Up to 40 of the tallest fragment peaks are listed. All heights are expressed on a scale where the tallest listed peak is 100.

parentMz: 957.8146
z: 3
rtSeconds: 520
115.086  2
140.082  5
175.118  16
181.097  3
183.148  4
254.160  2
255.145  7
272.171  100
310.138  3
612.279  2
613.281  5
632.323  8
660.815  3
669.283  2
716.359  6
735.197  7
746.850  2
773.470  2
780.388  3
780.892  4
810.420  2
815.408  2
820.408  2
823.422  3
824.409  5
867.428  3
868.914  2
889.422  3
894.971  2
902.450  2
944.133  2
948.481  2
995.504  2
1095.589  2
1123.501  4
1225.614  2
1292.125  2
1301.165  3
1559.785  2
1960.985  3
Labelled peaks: {"175.118": "y1", "254.160": "y2-18", "255.145": "y2-17", "272.171": "y2", "612.279": "internal PAQSMP", "613.281": "internal PTELGD", "632.323": "b8(2+)", "716.359": "b10(2+)", "780.388": "b11(2+)", "780.892": "b11(2+) isotope", "815.408": "b12-17(2+)", "867.428": "y8-17", "889.422": "b13(2+)", "1225.614": "y11", "1292.125": "b21-17(2+)", "1559.785": "b11"}
Best hit: [+304.2071]-AEQDREVMPAQSMPLPTELGDPR
Confidence: 0.90
Chemical formula: C115[13C]7H200N32[15N]2O41S2
Theoretical neutral mass: 2870.4227 Da
Mass error: -0.3 ppm
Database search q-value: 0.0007
Protein: Protein AHNAK2 (AHNAK2, Q8IVF2)
Location: 381-403
Precursor neutral mass: 2870.422 Da
Order not fixed by the main ion series: A1-M8, P9-A10, P14-D21

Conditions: Biological source: Homo sapiens. Sample conditions: run type: fraction series; material: spinal cord tissue; extract: high-pH reversed-phase peptide fraction; fraction: 54. The enzyme used for digestion was trypsin. Fragment spectra were generated by HCD and measured on Orbitrap Astral.